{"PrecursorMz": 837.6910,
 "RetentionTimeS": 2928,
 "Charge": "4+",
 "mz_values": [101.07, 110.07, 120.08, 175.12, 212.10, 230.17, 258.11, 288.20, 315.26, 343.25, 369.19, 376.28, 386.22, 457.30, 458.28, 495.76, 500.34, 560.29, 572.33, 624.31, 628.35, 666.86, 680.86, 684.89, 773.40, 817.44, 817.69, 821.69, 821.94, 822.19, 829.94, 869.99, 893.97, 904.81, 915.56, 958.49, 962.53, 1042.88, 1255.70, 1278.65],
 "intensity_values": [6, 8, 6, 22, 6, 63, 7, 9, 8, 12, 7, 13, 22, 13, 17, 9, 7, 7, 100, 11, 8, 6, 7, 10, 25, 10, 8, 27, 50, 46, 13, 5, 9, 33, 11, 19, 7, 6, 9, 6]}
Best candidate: (tmt)-LNDFRDEQIGQLQELM(ox)QEATK(tmt)PNR
How sure: 99%
Elemental formula: C137[13C]8H237N39[15N]2O47S; Precursor mass error: +0.1 ppm; Explained intensity: 80%; Bond coverage: 14 of 23; Source protein: Succinate dehydrogenase assembly factor 3, mitochondrial (Sdhaf3, Q8BQU3); Protein positions: 90-113; Precursor neutral mass: 3346.735 Da; Order taken from the database: F4-D6, G10-Q11, L15-E18, A19-K21, P22-N23
Annotation:
101.07: immonium Q
120.08: immonium F
175.12: y1
212.10: internal PN
230.17: whole tag
258.11: internal EQ
315.26: a1
343.25: b1
369.19: y3-NH3
386.22: y3
457.30: b2
458.28: y6++
495.76: b6++
560.29: b7++
572.33: b3
624.31: b8++
680.86: b9++
773.40: b11++
821.69: p-CH4SO++++
821.94: p-CH4SO++++ M+1
822.19: p-CH4SO++++ M+2
829.94: b12++
893.97: b13++
915.56: y6
958.49: b14++
1255.70: y9-CH4SO

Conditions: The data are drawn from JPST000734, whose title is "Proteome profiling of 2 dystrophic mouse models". The biological material was derived from Mus musculus. Recorded for this sample: strain: C57BL/6 background; material: tibialis anterior muscle; health: mixed: healthy and Duchenne muscular dystrophy models; multiplexed genotypes: wild type, mdx, mdx52 (3 mice each); fraction: IEF fraction 49. Peptides were produced with trypsin as the protease. Fragmentation: HCD; instrument: Q Exactive.